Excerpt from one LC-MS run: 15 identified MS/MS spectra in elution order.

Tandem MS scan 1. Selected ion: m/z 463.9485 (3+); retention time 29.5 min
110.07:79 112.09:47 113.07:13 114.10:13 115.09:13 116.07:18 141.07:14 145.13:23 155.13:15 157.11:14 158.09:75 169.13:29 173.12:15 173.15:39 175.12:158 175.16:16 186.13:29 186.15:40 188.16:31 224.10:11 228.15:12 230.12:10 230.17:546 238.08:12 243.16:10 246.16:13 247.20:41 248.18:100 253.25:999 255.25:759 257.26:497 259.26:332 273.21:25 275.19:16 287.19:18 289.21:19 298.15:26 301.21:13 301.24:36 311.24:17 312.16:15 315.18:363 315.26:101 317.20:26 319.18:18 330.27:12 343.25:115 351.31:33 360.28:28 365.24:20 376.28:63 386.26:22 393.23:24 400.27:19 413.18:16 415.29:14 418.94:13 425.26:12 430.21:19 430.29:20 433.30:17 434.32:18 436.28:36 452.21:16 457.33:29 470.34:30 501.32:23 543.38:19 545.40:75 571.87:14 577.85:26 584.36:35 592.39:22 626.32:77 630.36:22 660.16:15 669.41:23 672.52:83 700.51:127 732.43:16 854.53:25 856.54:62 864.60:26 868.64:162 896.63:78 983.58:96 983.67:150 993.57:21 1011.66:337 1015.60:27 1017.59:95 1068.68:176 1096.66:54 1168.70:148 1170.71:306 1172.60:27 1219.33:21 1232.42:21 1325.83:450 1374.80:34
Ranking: {"[TMT6plex]-IK[TMT6plex]PVDGM[Oxidation]R": "98%"}
Mods: a TMT 6/10/11-plex tag on the N-terminus, a TMT 6/10/11-plex tag on K2 and oxidation on M7
Intensity explained: 33%
Observed mass: 1388.824 Da
Annotated peaks: intact tag 230.17, y3-CH4SO 315.18, b5 1011.66, b6 1068.68, a4 868.64, y1 175.12, a5 983.67, b2 700.51, b1 343.25, a1 315.26, y7-CH4SO 983.58, a2 672.52, b4 896.63, y6-CH4SO 626.32, y1-NH3 158.09, imm(R-NH3) 112.09, y4-CH4SO 430.21, y1-H2O 157.11

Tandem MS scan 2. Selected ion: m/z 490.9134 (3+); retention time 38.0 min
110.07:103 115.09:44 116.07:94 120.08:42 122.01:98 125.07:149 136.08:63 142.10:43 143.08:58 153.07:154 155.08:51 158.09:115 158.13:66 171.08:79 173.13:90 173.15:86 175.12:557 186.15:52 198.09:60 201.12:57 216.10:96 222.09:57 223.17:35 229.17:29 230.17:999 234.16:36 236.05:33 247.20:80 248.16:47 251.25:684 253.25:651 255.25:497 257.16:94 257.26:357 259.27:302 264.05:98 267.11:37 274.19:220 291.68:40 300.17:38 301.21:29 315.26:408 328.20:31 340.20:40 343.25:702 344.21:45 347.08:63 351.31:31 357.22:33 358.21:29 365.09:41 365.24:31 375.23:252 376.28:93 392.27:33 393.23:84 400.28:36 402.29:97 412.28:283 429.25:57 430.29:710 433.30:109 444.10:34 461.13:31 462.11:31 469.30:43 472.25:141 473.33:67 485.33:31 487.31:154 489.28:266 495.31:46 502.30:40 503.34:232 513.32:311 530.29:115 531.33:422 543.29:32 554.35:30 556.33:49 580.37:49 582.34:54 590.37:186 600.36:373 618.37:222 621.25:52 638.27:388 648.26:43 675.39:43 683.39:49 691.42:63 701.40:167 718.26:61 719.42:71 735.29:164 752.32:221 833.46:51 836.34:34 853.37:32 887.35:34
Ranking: {"[+229.1629]-ISTSTNC[+45.9877]NTVR": "90%"}
Observed mass: 1469.718 Da
Annotated peaks: intact tag 230.17, b2 430.29, b1 343.25, y1 175.12, b3 531.33, a1 315.26, y5 638.27, b4-H2O 600.36, b3-H2O 513.32, b2-H2O 412.28, y4 489.28, y3 375.23, a3 503.34, b4 618.37, y6 752.32, y2 274.19, a4 590.37, b5-H2O 701.40, y6-NH3 735.29, y4-NH3 472.25, y1-NH3 158.09, int. NC[+45.9877] 264.05, a2 402.29, int. TN 216.10, y2-NH3 257.16, int. TV-CO 173.13, b5 719.42, int. TNC[+45.9877]-H2O 347.08, a5 691.42, int. TN-H2O 198.09, int. TV 201.12, y5-NH3 621.25, b6 833.46, int. TNC[+45.9877] 365.09, y7-NH3 836.34, y3-H2O 357.22, int. NC[+45.9877]-CO 236.05, y7 853.37, y3-NH3 358.21

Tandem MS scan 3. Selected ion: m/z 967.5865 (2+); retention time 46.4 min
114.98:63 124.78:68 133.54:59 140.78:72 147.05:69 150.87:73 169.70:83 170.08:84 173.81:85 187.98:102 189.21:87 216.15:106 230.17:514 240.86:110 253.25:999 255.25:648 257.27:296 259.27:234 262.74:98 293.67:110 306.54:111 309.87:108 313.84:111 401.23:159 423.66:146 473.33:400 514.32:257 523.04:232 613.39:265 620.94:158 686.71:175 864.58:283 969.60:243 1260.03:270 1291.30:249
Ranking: {"[TMT6plex]-GNIVQFSEK[TMT6plex]PK[TMT6plex]": "90%"}
Mods: a TMT 6/10/11-plex tag on the N-terminus, a TMT 6/10/11-plex tag on K9 and a TMT 6/10/11-plex tag on K11
Intensity explained: 22%
Observed mass: 1933.158 Da
Annotated peaks: intact tag 230.17, y2 473.33, b4 613.39, b3 514.32, b2 401.23

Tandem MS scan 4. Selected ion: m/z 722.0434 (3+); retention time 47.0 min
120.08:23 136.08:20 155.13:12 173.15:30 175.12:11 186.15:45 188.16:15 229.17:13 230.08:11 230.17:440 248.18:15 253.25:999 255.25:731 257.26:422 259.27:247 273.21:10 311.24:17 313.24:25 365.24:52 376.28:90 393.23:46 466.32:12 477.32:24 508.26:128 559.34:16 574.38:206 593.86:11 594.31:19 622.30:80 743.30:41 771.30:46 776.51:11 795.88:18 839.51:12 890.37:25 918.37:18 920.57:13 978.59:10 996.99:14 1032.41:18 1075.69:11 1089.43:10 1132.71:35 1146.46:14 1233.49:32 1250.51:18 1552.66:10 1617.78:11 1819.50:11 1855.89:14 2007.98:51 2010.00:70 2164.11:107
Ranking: {"[+229.1629]-YDNC[+45.9877]FNGGSK[+229.1629]PTK[+229.1629]": "90%"}
Observed mass: 2163.108 Da
Annotated peaks: intact tag 230.17, y3 574.38, b2 508.26, precursor 2164.11, y1 376.28, b3 622.30, a1 365.24, b4 771.30, b1 393.23, a4 743.30, y7 1132.71, b9 1233.49, a5 890.37, y2 477.32, imm(F) 120.08, imm(Y) 136.08, a3 594.31, b5 918.37, b6 1032.41, b10++ 795.88, int. GGSK[+229.1629] 559.34, b8 1146.46, y4++ 466.32, y6 1075.69, b7 1089.43

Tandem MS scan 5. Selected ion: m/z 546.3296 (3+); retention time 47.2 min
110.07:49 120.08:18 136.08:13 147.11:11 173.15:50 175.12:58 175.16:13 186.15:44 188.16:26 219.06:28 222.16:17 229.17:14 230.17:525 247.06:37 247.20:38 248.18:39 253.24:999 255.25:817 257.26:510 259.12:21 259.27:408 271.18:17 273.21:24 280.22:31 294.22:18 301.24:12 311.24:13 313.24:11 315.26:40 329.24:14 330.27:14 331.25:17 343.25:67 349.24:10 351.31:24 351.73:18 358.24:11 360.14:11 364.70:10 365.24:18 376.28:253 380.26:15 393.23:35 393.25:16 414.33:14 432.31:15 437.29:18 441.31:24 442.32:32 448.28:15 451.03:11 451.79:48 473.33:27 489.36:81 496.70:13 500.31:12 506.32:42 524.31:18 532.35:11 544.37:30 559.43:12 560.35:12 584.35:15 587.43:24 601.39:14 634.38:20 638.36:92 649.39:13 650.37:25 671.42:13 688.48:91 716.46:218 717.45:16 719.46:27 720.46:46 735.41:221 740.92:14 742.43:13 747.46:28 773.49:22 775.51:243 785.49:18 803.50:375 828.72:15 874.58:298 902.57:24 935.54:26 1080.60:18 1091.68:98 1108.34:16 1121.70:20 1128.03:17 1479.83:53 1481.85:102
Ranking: {"[+229.1629]-K[+229.1629]ESVPC[+45.9877]IK[+229.1629]": "90%"}
Observed mass: 1635.967 Da
Annotated peaks: intact tag 230.17, b3 803.50, a4 874.58, y1 376.28, a3 775.51, y4 735.41, b2 716.46, y3 638.36, a2 688.48, y2 489.36, b4++ 451.79, b1 587.43, b4 902.57, b1++ 294.22, b3-H2O 785.49, b3-H2O++ 393.25, a1 559.43, b5++ 500.31, int. PC[+45.9877]I 360.14

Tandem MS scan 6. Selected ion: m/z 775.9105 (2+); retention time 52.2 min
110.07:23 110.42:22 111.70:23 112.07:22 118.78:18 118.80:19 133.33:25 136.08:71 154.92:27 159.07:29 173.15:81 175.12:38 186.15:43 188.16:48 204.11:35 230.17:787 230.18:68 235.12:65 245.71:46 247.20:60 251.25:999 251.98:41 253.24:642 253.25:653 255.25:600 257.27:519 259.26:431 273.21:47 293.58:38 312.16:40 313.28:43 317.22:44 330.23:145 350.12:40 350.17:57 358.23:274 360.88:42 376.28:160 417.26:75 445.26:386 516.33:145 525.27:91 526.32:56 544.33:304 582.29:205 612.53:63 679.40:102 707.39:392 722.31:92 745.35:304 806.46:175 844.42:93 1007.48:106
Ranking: {"[+229.1629]-QSVYVYGC[+45.9877]K[+229.1629]": "90%"}
Observed mass: 1549.806 Da
Annotated peaks: intact tag 230.17, b4 707.39, b2 445.26, y4 745.35, b3 544.33, b1 358.23, y3 582.29, b5 806.46, y1 376.28, a3 516.33, a1 330.23, y6 1007.48, a4 679.40, y5 844.42, y2 525.27, a2 417.26, imm(Y) 136.08, int. SVY 350.17, b3-H2O 526.32

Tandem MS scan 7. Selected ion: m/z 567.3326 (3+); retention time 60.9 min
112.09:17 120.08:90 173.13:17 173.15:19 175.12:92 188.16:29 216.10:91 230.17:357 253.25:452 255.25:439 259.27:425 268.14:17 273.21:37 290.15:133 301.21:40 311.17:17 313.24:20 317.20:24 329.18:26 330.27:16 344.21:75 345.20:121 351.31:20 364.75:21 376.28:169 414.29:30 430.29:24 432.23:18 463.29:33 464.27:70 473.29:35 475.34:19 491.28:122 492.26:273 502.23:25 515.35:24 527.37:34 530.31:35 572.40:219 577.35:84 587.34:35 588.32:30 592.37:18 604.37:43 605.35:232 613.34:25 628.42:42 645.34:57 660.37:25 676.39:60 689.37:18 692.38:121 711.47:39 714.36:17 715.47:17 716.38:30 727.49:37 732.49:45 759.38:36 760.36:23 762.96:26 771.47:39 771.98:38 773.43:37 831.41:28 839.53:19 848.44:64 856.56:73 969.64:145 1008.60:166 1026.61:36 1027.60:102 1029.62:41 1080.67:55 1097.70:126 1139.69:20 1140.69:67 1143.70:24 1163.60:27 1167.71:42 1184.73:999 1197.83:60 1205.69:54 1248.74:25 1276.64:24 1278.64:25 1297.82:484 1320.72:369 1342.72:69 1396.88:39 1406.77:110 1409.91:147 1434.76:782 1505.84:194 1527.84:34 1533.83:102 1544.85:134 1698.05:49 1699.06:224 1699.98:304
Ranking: {"[TMT6plex]-SIFDFESIRK[TMT6plex]": "90%"}
Mods: a TMT 6/10/11-plex tag on the N-terminus and a TMT 6/10/11-plex tag on K10
Intensity explained: 14%
Observed mass: 1698.976 Da
Annotated peaks: intact tag 230.17, precursor 1699.98, y1 376.28, y6 1008.60, b4 692.38, imm(F) 120.08, b3 577.35, y4 732.49, b1 317.20, y2-NH3 515.35, b2 430.29, imm(R-NH3) 112.09, y4-NH3 715.47
Likely interfering peptide: [TMT6plex]-AILTVLK[TMT6plex]PDDR (3+, m/z 567.02): y1 175.12, y2 290.15, b2 414.29, y4 502.23, b3 527.37, b4 628.42, b5 727.49, b7 1197.83, b9 1409.91

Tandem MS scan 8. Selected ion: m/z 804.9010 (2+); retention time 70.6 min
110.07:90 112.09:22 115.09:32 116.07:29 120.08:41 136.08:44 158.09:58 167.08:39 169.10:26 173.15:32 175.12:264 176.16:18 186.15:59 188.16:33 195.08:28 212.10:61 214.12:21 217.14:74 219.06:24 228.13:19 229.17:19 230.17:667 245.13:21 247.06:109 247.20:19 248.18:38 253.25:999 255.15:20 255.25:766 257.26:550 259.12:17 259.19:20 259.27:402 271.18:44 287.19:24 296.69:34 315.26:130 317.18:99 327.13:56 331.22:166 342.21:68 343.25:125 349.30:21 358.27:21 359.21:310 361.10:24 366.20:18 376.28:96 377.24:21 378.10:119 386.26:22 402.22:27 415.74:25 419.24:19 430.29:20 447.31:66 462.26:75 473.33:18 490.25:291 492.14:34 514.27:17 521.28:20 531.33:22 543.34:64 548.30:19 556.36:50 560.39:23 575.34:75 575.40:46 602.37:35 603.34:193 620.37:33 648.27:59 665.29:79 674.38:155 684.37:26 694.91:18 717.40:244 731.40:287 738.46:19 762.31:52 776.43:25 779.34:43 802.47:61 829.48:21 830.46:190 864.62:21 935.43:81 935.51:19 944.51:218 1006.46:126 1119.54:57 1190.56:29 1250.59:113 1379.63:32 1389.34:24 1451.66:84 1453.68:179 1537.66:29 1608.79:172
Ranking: {"[+229.1629]-EMLAGVNPC[+45.9877]MIR": "90%"}
Observed mass: 1607.787 Da
Annotated peaks: intact tag 230.17, b1 359.21, b2 490.25, b5 731.40, y1 175.12, b7 944.51, b3 603.34, b6 830.46, precursor 1608.79, a1 331.22, b4 674.38, y9 1006.46, int. PC[+45.9877]M 378.10, y11 1250.59, y8 935.43, y5 665.29, a2 462.26, a3 575.34, a6 802.47, y5-NH3 648.27, y1-NH3 158.09, y10 1119.54, y6-NH3 762.31, y2-NH3 271.18, y6 779.34, int. NPC[+45.9877]M 492.14, b9 1190.56, y3-NH3 402.22, int. NPC[+45.9877] 361.10, imm(R-NH3) 112.09, y3 419.24, int. AGV 228.13

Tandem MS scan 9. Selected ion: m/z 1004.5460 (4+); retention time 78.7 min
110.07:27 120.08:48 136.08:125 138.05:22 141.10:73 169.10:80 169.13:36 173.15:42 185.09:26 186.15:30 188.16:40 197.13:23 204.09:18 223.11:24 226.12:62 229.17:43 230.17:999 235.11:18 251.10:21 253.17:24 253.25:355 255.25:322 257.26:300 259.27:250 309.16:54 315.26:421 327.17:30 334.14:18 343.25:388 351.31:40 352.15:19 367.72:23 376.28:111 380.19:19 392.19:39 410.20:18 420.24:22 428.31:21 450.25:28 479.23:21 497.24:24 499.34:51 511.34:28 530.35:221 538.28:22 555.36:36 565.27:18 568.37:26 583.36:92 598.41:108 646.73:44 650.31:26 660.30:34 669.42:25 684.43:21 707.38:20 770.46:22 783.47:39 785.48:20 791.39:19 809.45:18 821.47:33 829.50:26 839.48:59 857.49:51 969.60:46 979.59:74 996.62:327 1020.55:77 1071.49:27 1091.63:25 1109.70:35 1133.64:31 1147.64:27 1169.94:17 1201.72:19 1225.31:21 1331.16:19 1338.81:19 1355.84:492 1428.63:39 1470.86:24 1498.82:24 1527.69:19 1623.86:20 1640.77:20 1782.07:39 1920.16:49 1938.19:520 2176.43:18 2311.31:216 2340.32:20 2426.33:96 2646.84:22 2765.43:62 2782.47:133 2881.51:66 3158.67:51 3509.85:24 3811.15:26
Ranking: {"[TMT6plex]-IPAGTTSYLVNQDDEEDLRVVDFVIPVNRPGK[TMT6plex]": "99%"}
Mods: a TMT 6/10/11-plex tag on the N-terminus and a TMT 6/10/11-plex tag on K32
Intensity explained: 65%
Observed mass: 4014.155 Da
Annotated peaks: intact tag 230.17, y15 1938.19, y10 1355.84, a1 315.26, b1 343.25, y7 996.62, y3 530.35, y18 2311.31, imm(Y) 136.08, y1 376.28, y19 2426.33, int. PA 169.10, b8 1020.55, y7-NH3 979.59, int. PA-CO 141.10, int. PAG 226.12, y22-H2O 2765.43, b7-H2O 839.48, y25 3158.67, b7 857.49, y15-H2O 1920.16, imm(F) 120.08, y15++ 969.60, y15+++ 646.73, y5-NH3 783.47, y8++ 555.36, int. PV-CO 169.13, y8 1109.70, b9 1133.64, int. PAGT 327.17, b3 511.34, y18-NH3++ 1147.64, b4 568.37, a7 829.50, b5 669.42, y17++ 1091.63, y11 1470.86, int. SY-CO 223.11, int. PV 197.13, b6 770.46, int. SY 251.10, y12++ 785.48, y10-NH3 1338.81, int. TSY 352.15, int. TSY-H2O 334.14, y19+++ 809.45

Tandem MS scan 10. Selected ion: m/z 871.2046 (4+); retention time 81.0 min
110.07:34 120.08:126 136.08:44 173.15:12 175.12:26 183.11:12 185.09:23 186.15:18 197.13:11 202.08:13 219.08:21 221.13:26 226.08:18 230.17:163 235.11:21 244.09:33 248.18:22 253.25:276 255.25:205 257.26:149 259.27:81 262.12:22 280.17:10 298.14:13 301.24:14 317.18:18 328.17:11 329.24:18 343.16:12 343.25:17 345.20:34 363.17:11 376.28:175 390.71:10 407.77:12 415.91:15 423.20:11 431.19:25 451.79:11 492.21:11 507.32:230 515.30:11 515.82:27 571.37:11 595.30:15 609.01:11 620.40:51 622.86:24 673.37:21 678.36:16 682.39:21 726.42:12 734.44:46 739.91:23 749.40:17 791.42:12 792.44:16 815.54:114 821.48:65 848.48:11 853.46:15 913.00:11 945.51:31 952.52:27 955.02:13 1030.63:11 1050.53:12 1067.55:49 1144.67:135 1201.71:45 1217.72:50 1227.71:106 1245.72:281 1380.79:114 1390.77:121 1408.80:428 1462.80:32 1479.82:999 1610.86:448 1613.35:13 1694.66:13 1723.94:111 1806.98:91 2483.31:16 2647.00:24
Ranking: {"[TMT6plex]-LK[TMT6plex]DSQNTYAMLTTFNEVDMSNLMK[TMT6plex]": "99%"}
Mods: a TMT 6/10/11-plex tag on the N-terminus, a TMT 6/10/11-plex tag on K2 and a TMT 6/10/11-plex tag on K24
Intensity explained: 74%
Observed mass: 3480.789 Da
Annotated peaks: b9 1479.82, b10 1610.86, b8 1408.80, b7 1245.72, y2 507.32, y1 376.28, intact tag 230.17, b6 1144.67, imm(F) 120.08, b8-H2O 1390.77, a8 1380.79, b3 815.54, b11 1723.94, b7-H2O 1227.71, b12-H2O 1806.98, y5 821.48, y3 620.40, a7 1217.72, y7 1067.55, y4 734.44, imm(Y) 136.08, int. NE 244.09, b9-NH3 1462.80, y6 952.52, b5++ 515.82, int. SQNT 431.19, int. FN 262.12, int. MS 219.08, int. NE-H2O 226.08, b1 343.25, int. SN 202.08, y7-NH3 1050.53, int. NEV 343.16, int. TFN 363.17, b12++ 913.00, b5 1030.63, int. TFNE 492.21, b4++ 451.79

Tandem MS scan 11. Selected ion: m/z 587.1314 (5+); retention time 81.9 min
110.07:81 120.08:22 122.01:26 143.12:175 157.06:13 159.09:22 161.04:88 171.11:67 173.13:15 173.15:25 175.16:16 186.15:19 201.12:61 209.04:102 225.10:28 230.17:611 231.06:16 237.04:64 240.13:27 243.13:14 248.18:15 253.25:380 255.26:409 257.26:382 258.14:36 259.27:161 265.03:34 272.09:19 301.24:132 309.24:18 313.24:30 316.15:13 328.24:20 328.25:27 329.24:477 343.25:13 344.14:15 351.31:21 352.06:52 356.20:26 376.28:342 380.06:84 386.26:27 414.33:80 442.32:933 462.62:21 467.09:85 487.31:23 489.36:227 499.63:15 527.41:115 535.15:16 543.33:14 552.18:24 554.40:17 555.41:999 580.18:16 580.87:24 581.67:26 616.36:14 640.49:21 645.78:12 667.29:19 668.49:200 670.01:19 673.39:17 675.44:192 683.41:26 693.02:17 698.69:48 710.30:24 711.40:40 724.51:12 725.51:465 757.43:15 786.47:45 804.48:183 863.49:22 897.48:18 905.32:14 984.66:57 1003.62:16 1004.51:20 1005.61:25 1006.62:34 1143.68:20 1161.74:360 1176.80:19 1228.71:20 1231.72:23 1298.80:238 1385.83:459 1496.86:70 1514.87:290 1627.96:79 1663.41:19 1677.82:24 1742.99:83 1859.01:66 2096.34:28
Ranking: {"[+229.1629]-VLLLGLSC[+45.9877]DDLESHK[+229.1629]EWIK[+229.1629]": "90%"}
Observed mass: 2930.621 Da
Annotated peaks: b3 555.41, b2 442.32, intact tag 230.17, b1 329.24, b5 725.51, y7 1385.83, y5 1161.74, y1 376.28, y8 1514.87, y6 1298.80, y2 489.36, b4 668.49, y3 675.44, y4 804.48, int. LG-CO 143.12, a1 301.24, a3 527.41, int. SC[+45.9877]-CO 209.04, int. SC[+45.9877]DD 467.09, int. C[+45.9877]DD 380.06, y10 1742.99, imm(H) 110.07, a2 414.33, y9 1627.96, y8-H2O 1496.86, int. LG 171.11, int. SC[+45.9877] 237.04, int. LS 201.12, int. SC[+45.9877]D 352.06, y13+++ 698.69, y4-H2O 786.47, int. ESHK[+229.1629] 711.40, int. GLS 258.14, int. C[+45.9877]D 265.03, int. SH 225.10, int. GLS-H2O 240.13, y10+++ 581.67, int. K[+229.1629]E 487.31, imm(W) 159.09, y7+++ 462.62, a4 640.49, int. K[+229.1629]EW 673.39, int. DD 231.06, int. LS-CO 173.13, int. DDL 344.14, int. LE 243.13, y9+++ 543.33

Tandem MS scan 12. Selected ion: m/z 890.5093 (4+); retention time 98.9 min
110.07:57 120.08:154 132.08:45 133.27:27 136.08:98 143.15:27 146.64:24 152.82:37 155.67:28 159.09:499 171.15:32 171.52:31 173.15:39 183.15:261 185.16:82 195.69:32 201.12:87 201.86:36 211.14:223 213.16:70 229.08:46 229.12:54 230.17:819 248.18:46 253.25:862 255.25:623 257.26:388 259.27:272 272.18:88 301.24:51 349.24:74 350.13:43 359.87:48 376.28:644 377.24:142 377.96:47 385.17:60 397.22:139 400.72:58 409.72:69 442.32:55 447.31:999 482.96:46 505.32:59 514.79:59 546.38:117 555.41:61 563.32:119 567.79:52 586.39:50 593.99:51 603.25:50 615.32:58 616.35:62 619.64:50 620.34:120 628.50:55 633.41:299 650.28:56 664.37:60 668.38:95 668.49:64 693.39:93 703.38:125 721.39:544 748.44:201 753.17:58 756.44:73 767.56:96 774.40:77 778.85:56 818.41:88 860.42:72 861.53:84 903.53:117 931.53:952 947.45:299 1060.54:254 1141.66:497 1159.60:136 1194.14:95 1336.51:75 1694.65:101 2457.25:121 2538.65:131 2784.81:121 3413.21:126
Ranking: {"[TMT6plex]-FWGTPLPIWISEDEK[TMT6plex]EIVVIDSVAK[TMT6plex]": "99%"}
Mods: a TMT 6/10/11-plex tag on the N-terminus, a TMT 6/10/11-plex tag on K15 and a TMT 6/10/11-plex tag on K25
Intensity explained: 56%
Observed mass: 3558.008 Da
Annotated peaks: y2 447.31, b6 931.53, intact tag 230.17, y1 376.28, b4 721.39, imm(W) 159.09, b8 1141.66, y4 633.41, int. PL-CO 183.15, int. PL 211.14, y5 748.44, imm(F) 120.08, b1 377.24, int. PIW 397.22, b4-H2O 703.38, b3 620.34, b2 563.32, a6 903.53, y3 546.38, b16++ 1194.14, a4 693.39, int. IS 201.12, y6 861.53, int. IV-CO 185.16, a1 349.24, int. IV 213.16, int. EK[TMT6plex]E 616.35, int. ID 229.12

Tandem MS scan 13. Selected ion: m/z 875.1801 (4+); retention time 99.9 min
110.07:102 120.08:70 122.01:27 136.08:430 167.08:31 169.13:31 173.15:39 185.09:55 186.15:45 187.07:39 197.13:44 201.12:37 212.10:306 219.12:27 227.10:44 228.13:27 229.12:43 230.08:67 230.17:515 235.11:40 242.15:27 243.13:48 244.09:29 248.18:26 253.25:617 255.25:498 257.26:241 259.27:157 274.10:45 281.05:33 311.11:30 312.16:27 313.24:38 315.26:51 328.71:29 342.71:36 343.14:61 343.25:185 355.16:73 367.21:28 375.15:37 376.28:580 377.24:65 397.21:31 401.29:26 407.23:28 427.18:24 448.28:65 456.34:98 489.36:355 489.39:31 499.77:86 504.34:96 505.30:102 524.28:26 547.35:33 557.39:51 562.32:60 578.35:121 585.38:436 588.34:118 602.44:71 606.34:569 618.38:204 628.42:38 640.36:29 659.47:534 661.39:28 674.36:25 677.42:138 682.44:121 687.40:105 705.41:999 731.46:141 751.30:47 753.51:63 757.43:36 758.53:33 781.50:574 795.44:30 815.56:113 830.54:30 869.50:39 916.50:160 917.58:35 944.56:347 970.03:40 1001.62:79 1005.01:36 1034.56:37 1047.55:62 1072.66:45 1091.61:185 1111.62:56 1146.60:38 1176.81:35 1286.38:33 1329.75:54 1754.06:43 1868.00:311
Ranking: {"[+229.1629]-FAGTVPNMTTTGDLESMC[+45.9877]MYAGEGVGLIK[+229.1629]": "90%"}
Observed mass: 3496.691 Da
Annotated peaks: b5 705.41, y1 376.28, b4 606.34, y4 659.47, intact tag 230.17, imm(Y) 136.08, y2 489.36, b7 916.50, a5 677.42, a4 578.35, b4-H2O 588.34, y6 815.56, b5-H2O 687.40, b3 505.30, y8 1001.62, y3 602.44, imm(F) 120.08, b1 377.24, b2 448.28, b8 1047.55, int. PNM 343.14, int. TGD 274.10, y9 1072.66, int. TTGD 375.15, y5 758.53, int. GEG 244.09

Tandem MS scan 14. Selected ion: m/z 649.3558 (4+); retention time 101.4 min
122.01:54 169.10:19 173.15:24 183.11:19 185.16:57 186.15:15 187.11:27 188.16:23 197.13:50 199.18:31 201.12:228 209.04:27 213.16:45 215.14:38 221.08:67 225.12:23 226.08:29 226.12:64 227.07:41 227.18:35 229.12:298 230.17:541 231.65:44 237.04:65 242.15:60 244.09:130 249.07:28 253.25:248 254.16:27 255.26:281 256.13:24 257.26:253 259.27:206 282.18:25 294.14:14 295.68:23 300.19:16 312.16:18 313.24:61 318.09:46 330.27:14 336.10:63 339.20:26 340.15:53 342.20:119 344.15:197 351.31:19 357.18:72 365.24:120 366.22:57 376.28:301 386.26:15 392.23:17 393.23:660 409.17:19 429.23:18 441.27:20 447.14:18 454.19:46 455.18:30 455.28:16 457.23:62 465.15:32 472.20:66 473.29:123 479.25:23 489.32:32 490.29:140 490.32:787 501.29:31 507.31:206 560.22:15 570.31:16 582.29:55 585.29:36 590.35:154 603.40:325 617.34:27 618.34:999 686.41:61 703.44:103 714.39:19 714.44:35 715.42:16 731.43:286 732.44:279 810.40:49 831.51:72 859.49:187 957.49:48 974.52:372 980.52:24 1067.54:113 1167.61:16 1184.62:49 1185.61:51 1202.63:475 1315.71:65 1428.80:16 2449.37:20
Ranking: {"[+229.1629]-YPQLQDLDILVSC[+45.9877]VEINK[+229.1629]": "90%"}
Observed mass: 2593.394 Da
Annotated peaks: b3 618.34, y2 490.32, b1 393.23, intact tag 230.17, b8 1202.63, b6 974.52, y3 603.40, y1 376.28, int. DL 229.12, b4 731.43, y4 732.44, int. DL-CO 201.12, int. DLD 344.15, b5 859.49, a3 590.35, b2 490.29, int. QD 244.09, y2-NH3 473.29, a1 365.24, int. LDI 342.20, y7 1067.54, a4 703.44, int. LQD 357.18, y5 831.51, int. C[+45.9877]V-CO 221.08, int. QDLD 472.20, int. SC[+45.9877] 237.04, b9 1315.71, int. PQ 226.12, int. VSC[+45.9877] 336.10, int. DLDI 457.23, int. QL 242.15, int. LV-CO 185.16, int. PQLQD 582.29, b8-NH3 1185.61, b8-H2O 1184.62, b6-NH3 957.49, int. VSC[+45.9877]-H2O 318.09, int. LV 213.16, y4-H2O 714.44, int. IL 227.18, int. SC[+45.9877]VE 465.15, int. IL-CO 199.18, int. C[+45.9877]V 249.07, int. VS 187.11, int. SC[+45.9877]-CO 209.04, int. PQL 339.20, int. LVS-H2O 282.18, y6 980.52, int. DILV 441.27, int. VS-H2O 169.10, int. LVS 300.19, y4-NH3 715.42, b10 1428.80

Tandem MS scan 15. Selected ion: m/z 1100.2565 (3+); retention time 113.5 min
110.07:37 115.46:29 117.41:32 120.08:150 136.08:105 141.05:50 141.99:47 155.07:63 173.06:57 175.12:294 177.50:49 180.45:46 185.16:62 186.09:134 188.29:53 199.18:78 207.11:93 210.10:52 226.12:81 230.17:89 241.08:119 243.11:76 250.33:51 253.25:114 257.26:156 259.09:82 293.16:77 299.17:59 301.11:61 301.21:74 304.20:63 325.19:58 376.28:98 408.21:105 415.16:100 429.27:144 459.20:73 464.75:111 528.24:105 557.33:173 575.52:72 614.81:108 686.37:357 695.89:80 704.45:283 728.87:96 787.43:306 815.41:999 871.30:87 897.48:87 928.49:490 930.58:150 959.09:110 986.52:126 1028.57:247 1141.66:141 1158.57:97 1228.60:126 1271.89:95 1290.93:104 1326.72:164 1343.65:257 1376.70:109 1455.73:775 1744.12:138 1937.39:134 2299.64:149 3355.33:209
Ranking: {"[TMT6plex]-AQQEEIGDGANLVISFAGQLLQGAEELIR": "90%"}
Mods: a TMT 6/10/11-plex tag on the N-terminus
Intensity explained: 53%
Observed mass: 3297.748 Da
Annotated peaks: b5 815.41, b12 1455.73, b6 928.49, b4 686.37, y7 787.43, y1 175.12, y9 1028.57, b3 557.33, imm(F) 120.08, b2 429.27, y10 1141.66, int. AN 186.09, b10 1228.60, int. EE-H2O 241.08, intact tag 230.17, y8-H2O 897.48, int. EE 259.09, int. GAN 243.11, b1 301.21, int. GDGA 301.11, int. ANL 299.17, int. GD 173.06

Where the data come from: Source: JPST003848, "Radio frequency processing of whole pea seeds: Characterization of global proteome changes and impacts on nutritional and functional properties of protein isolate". The material is from Lathyrus oleraceus subsp. oleraceus. Sample conditions: material: seed protein isolate. Protease: trypsin. Measured on Q Exactive.